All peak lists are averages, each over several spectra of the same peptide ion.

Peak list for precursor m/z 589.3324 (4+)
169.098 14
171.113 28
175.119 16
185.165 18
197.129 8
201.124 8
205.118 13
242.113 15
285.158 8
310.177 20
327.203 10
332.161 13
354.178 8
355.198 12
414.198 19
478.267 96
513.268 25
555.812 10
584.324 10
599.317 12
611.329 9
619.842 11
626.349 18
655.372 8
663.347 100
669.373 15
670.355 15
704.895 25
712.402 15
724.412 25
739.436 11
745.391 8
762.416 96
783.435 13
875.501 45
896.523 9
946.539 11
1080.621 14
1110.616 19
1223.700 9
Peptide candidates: {"AVQDVILKN[+0.9840]GALNAAIVGQPAYK": "99%"}
Elemental formula: C106H176N28O32 | Theoretical neutral mass: 2353.3005 Da | Matched intensity: 71% | Bond coverage: 14 of 22 | Stretches of unproven order: A1-V2, Q3-D4, K8-A11, G18-Q19, P20-A21, Y22-K23
Annotation:
| m/z | ion |
|---|---|
| 310.177 | y2 |
| 478.267 | y4 |
| 663.347 | y6 |
| 762.416 | y7 |
| 875.501 | y8 |
| 946.539 | y9 |
| 171.113 | b2 |
| 414.198 | b4 |
| 513.268 | b5 |
| 626.349 | b6 |
| 739.436 | b7 |
| 1110.616 | b11 |
| 555.812 | b11(2+) |
| 1223.700 | b12 |
| 669.373 | b13(2+) |
| 704.895 | b14(2+) |
| 745.391 | y7-NH3 |
| 169.098 | int PA |
| 285.158 | int VGQ |
| 332.161 | int PAY |
| 354.178 | int GQPA |

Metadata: Sample organism: Escherichia coli. Fragmentation mode: HCD.